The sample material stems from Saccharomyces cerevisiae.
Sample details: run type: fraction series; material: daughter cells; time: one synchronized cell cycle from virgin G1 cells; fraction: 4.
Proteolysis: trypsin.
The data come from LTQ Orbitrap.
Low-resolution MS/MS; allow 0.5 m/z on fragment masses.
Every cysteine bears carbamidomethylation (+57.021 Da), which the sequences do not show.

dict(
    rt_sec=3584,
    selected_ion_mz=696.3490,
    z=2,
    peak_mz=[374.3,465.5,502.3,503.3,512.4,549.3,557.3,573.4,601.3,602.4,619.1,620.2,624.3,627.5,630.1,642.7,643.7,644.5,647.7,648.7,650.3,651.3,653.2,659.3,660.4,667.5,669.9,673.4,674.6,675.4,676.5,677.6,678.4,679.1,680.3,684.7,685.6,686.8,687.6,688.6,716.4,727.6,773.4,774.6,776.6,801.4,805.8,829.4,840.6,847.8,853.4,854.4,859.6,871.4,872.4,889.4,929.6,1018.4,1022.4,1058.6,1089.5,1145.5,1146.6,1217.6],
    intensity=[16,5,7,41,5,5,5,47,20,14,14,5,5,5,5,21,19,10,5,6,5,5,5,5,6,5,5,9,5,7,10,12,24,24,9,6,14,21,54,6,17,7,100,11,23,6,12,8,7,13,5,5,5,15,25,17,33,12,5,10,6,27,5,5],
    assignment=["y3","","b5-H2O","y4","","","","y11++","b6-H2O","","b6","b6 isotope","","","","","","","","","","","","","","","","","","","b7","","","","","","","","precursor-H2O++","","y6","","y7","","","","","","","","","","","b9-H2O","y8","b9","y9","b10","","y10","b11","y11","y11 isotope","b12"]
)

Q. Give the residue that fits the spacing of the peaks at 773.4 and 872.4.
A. The difference is 99.0, which corresponds to valine (V), residue mass 99.1.

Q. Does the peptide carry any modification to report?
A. Nope.

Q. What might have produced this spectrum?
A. FVSEGVGNVEAQR
Chance of being right: 99%
Other possibilities: none in contention